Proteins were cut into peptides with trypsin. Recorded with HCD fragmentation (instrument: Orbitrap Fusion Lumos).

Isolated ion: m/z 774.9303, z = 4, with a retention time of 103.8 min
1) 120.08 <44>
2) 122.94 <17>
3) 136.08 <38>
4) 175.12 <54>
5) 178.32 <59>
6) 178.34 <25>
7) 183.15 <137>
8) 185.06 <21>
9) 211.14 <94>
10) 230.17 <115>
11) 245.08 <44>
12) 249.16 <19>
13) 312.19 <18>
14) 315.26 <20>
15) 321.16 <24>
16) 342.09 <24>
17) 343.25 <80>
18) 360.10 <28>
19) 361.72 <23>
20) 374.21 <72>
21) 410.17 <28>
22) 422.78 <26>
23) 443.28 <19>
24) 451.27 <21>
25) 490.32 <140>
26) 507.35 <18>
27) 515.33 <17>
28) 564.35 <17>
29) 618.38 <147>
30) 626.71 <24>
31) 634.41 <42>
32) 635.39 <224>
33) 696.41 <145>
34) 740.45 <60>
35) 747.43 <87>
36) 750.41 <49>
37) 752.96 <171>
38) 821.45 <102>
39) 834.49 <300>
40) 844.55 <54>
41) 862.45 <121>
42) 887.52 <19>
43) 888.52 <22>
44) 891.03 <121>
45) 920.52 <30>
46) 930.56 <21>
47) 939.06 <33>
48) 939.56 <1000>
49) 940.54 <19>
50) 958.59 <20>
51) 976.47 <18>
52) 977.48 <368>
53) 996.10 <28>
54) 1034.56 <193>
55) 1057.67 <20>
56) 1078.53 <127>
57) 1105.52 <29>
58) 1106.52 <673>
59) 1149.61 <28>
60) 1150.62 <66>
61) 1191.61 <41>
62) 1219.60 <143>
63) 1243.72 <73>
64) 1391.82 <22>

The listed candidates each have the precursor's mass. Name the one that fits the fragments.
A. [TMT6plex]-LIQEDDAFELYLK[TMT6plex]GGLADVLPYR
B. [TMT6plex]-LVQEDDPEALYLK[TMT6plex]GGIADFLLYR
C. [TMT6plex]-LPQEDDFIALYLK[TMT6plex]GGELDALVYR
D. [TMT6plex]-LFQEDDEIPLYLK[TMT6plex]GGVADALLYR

Option D.

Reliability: 99%
Peaks accounted for:
175.12: y1
451.27: y3
564.35: y4
635.39: y5
750.41: y6
821.45: y7
920.52: y8
1034.56: y10
1391.82: y11
696.41: y11^2+
752.96: y12^2+
834.49: y13^2+
891.03: y14^2+
939.56: y15^2+
626.71: y15^3+
996.10: y16^2+
343.25: b1
490.32: b2
618.38: b3
747.43: b4
862.45: b5
977.48: b6
1106.52: b7
1219.60: b8
321.16: y2-17
930.56: y15-18^2+
315.26: a1
1078.53: a7
1191.61: a8
183.15: IP-28 internal
211.14: IP internal
245.08: ED internal
342.09: EDD-18 internal
360.10: EDD internal
374.21: PLY internal
634.41: YLK[TMT6plex] internal
844.55: PLYLK[TMT6plex] internal
120.08: imm F
136.08: imm Y
230.17: whole tag